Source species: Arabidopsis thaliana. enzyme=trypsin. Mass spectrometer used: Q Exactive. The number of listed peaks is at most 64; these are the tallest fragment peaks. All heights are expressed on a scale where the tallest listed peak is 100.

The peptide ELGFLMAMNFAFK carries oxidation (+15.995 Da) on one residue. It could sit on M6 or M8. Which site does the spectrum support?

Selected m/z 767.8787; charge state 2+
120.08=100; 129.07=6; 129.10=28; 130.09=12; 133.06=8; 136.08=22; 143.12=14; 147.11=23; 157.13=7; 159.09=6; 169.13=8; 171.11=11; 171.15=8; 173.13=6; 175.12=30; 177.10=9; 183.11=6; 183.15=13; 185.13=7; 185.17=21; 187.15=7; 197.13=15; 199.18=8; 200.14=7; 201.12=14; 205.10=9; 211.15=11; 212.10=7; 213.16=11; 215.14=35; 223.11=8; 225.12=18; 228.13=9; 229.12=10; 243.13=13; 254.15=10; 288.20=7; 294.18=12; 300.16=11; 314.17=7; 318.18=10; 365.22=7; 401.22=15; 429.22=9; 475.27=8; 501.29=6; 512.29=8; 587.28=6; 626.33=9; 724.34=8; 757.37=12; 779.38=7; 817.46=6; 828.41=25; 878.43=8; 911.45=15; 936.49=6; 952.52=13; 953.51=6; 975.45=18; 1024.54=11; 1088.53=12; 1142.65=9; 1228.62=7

Ion evidence (y6 at 757.37 and y7 at 828.41) fits M6, not M8. M6 is the site: ELGFLM(ox)AMNFAFK.

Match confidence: 0.99
Fragment ions: imm(F) (120.08); y1-H2O (129.10); y1-NH3 (130.09); y1 (147.11); a2 (215.14); b2-H2O (225.12); b2 (243.13); y2 (294.18); b3 (300.16); int(LGF) (318.18); y3 (365.22); b4-H2O (429.22); y4 (512.29); y5 (626.33); y6 (757.37); y7 (828.41); y8-CH4SO (911.45); y8 (975.45); y9-CH4SO (1024.54); y9 (1088.53); y11-CH4SO (1228.62)